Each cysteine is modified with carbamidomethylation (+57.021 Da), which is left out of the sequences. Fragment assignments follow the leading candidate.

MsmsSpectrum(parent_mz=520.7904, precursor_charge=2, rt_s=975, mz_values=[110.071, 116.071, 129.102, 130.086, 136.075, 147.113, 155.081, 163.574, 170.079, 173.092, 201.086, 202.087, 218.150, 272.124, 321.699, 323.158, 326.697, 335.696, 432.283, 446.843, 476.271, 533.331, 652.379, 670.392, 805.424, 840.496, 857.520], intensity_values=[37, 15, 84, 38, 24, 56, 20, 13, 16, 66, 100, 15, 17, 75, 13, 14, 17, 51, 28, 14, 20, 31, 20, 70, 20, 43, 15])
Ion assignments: imm. H at 110.07 | y1-H2O+ at 129.10 | y1-NH3+ at 130.09 | y1+ at 147.11 | a2+ at 173.09 | b2+ at 201.09 | b2+ isotope at 202.09 | y2+ at 218.15 | b3+ at 272.12 | y6-H2O++ at 326.70 | y6++ at 335.70 | y4+ at 432.28 | y9-H2O++ at 476.27 | y5+ at 533.33 | y6-H2O+ at 652.38 | y6+ at 670.39 | b8-H2O+ at 805.42 | y8+ at 840.50
Top candidate: AEAVHTLTAK
Confidence: 0.99
Mods: none; Calculated mass: 1039.5662 Da; Mass error: +0.0 ppm; Intensity explained: 84%; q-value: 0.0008; Precursor neutral mass: 1039.566 Da; Specificity: one end was not made by the enzyme; Residues whose order the peaks leave open: A1-E2, L7-T8

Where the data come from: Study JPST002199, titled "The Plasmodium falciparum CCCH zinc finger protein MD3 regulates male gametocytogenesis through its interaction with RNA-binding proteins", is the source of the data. Sample details: organism: Plasmodium falciparum. Enzyme used for proteolysis: trypsin. The fragments were produced by HCD.